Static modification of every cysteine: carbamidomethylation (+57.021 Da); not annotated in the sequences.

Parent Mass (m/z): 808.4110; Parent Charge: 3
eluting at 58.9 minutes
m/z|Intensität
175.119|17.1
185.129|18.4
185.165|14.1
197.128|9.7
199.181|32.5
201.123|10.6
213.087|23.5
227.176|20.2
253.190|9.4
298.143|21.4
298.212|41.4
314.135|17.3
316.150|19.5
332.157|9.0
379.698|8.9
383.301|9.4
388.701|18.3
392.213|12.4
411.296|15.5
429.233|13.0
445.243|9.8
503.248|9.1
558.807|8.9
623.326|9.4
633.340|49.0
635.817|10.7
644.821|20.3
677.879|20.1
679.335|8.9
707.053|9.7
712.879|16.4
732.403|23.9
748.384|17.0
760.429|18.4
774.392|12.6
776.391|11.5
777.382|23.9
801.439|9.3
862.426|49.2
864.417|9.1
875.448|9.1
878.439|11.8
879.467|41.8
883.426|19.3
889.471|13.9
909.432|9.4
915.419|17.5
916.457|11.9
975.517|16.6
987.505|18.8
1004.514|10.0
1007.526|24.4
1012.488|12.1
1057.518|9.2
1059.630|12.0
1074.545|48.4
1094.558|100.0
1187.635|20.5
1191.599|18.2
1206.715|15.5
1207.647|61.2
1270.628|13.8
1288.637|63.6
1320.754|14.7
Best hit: LISDYTVTEIPDTINDLQGSTK
ID confidence: strong, 90%
Elemental formula: C105H171N25O40; Theoretical neutral mass: 2422.2115 Da; Precursor error: -0.1 ppm; Matched intensity: 26%; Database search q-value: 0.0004; Source protein: Germinal-center associated nuclear protein (MCM3AP, O60318); Neutral mass: 2422.211 Da
What each peak is: 392.21 (y4); 748.38 (y7); 862.43 (y8); 975.52 (y9); 1288.64 (y12); 644.82 (y12++); 916.46 (y17++); 227.18 (b2); 429.23 (b4); 503.25 (y5-NH3); 1270.63 (y12-H2O); 635.82 (y12-H2O++); 875.45 (b8-H2O); 199.18 (a2); 314.14 (internal PDT); 316.15 (internal ISD)

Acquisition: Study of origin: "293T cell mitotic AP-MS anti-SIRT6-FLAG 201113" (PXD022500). Sample from Homo sapiens. Experimental condition: strain: HEK293T; material: cells; treatment: paclitaxel (mitotic arrest); time: mitosis; medium: DMEM with 10% fetal bovine serum; extract: anti-FLAG immunoprecipitation, in-gel digest. The protein sample was treated with trypsin for digestion. Instrument: Q Exactive HF; fragmentation: HCD.